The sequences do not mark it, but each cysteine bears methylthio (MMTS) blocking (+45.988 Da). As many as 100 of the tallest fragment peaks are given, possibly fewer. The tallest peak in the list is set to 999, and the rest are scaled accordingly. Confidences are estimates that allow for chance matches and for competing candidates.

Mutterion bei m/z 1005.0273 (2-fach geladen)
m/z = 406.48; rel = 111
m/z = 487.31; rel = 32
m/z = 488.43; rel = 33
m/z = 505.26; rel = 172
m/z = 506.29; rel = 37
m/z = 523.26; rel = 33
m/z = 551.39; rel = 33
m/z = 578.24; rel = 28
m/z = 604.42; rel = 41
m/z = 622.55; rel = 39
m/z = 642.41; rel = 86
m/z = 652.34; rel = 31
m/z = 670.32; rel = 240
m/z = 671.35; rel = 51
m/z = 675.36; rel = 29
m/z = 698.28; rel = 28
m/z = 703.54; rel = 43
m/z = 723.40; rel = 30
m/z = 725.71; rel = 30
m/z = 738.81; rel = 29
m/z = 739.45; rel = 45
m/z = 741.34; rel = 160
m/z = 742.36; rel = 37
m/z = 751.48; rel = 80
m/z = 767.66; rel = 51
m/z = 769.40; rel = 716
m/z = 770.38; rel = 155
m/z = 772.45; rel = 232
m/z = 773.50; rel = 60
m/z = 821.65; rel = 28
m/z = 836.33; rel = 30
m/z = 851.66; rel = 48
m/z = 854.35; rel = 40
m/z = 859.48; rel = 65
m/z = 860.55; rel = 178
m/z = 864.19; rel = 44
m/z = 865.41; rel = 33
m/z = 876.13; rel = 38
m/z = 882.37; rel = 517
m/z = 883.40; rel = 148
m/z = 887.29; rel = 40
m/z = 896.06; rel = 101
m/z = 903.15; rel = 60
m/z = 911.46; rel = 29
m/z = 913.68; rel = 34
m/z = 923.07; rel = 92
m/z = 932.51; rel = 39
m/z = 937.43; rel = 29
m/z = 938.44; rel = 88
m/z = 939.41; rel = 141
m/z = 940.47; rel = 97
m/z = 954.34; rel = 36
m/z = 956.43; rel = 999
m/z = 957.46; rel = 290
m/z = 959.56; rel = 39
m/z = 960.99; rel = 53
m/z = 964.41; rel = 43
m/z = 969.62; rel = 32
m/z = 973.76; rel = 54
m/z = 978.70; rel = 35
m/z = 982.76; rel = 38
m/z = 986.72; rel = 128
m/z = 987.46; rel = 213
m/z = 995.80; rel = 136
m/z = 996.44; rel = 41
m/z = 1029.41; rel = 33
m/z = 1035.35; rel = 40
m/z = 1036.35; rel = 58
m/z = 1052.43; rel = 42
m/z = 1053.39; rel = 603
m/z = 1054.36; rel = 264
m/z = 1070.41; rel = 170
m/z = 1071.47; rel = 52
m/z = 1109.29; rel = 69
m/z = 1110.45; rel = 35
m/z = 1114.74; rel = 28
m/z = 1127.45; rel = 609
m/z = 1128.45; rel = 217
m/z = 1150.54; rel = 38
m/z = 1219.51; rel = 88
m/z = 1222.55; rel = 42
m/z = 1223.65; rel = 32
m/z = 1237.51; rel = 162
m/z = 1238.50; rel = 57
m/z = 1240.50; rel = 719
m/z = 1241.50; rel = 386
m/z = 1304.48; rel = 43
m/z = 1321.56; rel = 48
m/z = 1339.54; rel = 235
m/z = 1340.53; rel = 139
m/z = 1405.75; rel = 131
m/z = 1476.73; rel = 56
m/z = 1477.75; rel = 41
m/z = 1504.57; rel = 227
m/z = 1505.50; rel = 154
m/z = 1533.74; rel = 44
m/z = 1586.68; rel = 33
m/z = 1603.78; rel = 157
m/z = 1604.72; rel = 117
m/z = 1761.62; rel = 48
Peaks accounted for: y5 = 505.26, y6 = 604.42, y7 = 675.36, y8 = 772.45, y9 = 859.48, y10 = 956.43, y11 = 1070.41, y12 = 1127.45, y13 = 1240.50, y14 = 1339.54, y16 = 1533.74, y18++ = 860.55, y19++ = 896.06, y20++ = 969.62, b8 = 769.40, b9 = 882.37, b10 = 939.41, b11 = 1053.39, b12 = 1150.54, b13 = 1237.51, b15 = 1405.75, b16 = 1504.57, b17 = 1603.78, y10-H2O = 938.44, y11-H2O = 1052.43, y13-H2O = 1222.55, b7-H2O = 652.34, b11-H2O = 1035.35, b11-NH3 = 1036.35, b13-H2O = 1219.51, b17-NH3 = 1586.68, a7 = 642.41, a8 = 741.34, a9 = 854.35, b7 or y14++ = 670.32, precursor-H2O++ = 995.80, y5 13C = 506.29, b8 13C = 770.38, y8 13C = 773.50, b9 13C = 883.40, b10 13C = 940.47, y10 13C = 957.46, b11 13C = 1054.36, y11 13C = 1071.47, y12 13C = 1128.45, b13 13C = 1238.50, y13 13C = 1241.50, y14 13C = 1340.53, b16 13C = 1505.50, b17 13C = 1604.72
Proposed sequence: AFAGEGHVLGNPSPAVVGTTK, firm, 99%
Modifications: none
Precursor error: +1.1 ppm
Bond coverage: 15 of 20
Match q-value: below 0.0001
Protein: Uncharacterized protein (BEMITA_LOCUS12405, A0A9P0F686)
Protein positions: 271-291
Organism: Bemisia tabaci
Measured neutral mass: 2008.040 Da
Residues whose order the peaks leave open: G4-E5, G6-H7, G18-K21

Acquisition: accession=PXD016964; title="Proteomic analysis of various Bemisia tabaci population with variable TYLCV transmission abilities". Sample origin: Bemisia tabaci. Sample conditions: material: whole adult insects; medium: cotton seedlings. The proteins had been digested by trypsin. Spectra were acquired on LTQ Orbitrap Velos. Low-resolution MS/MS; allow 0.5 m/z on fragment masses.